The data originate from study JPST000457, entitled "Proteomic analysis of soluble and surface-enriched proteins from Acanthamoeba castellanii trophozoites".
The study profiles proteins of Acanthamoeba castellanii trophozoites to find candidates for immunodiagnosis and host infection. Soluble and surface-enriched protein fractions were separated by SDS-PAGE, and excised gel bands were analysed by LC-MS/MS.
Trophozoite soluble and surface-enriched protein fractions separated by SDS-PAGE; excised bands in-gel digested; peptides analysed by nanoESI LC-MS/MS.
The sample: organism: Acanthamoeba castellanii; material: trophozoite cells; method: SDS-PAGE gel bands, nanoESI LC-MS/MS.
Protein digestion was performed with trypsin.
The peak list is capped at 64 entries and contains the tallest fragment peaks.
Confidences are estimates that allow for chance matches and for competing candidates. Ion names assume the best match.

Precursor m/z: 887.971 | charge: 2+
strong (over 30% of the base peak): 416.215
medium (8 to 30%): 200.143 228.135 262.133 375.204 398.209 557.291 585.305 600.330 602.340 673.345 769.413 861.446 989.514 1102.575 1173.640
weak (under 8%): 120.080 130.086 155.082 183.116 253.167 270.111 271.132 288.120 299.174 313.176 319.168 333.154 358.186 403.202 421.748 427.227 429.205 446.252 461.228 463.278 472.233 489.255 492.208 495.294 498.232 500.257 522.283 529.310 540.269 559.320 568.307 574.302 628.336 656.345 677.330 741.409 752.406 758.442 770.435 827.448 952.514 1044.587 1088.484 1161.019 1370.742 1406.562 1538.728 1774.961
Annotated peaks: -
Matches: no reliable match